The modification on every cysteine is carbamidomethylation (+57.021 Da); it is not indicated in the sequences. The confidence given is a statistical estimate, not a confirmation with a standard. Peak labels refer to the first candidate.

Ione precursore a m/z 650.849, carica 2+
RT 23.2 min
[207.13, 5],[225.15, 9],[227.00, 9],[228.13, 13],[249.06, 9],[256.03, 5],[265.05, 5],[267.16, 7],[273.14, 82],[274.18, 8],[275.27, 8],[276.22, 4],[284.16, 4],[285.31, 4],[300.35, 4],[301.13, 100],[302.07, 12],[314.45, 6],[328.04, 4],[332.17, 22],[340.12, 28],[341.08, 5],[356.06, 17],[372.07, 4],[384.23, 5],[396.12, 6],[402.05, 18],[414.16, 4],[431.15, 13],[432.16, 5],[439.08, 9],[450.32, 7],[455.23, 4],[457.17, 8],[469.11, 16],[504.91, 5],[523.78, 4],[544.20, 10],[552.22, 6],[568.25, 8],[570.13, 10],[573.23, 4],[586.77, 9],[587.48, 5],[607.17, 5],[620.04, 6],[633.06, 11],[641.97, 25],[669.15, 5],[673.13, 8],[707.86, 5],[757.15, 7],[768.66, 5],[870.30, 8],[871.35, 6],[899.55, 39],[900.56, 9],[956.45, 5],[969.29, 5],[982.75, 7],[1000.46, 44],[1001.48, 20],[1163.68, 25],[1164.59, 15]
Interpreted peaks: 301.13 [b2], 273.14 [a2], 1000.46 [y9], 899.55 [y8], 641.97 [p-H2O²⁺], 1163.68 [y10], 332.17 [y3], 1001.48 [y9 13C], 402.05 [b3], 1164.59 [y10 13C], 431.15 [y4], 544.20 [y5], 900.56 [y8 13C], 275.27 [y2], 870.30 [b7], 450.32 [y8²⁺], 757.15 [b6], 384.23 [b3-H2O], 432.16 [y4 13C], 969.29 [b8], 414.16 [y4-NH3]
Best match: HYTPEELVGKK
ID confidence: 0.99
Chemical formula: C59H93N15O18 | Monoisotopic mass: 1299.6823 Da | Intensity explained: 59% | Bonds covered: 7 of 10 | Measured neutral mass: 1299.683 Da

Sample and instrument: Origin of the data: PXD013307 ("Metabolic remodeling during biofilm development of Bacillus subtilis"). The sample was prepared from Bacillus subtilis subsp. subtilis NCIB 3610 = ATCC 6051 = DSM 10. Recorded for this sample: strain: NCIB 3610; material: pellicle biofilm cells; time: 28 h. Protease: trypsin. Spectra were acquired by HCD fragmentation. The fragment scans are low resolution (about ±0.5 m/z).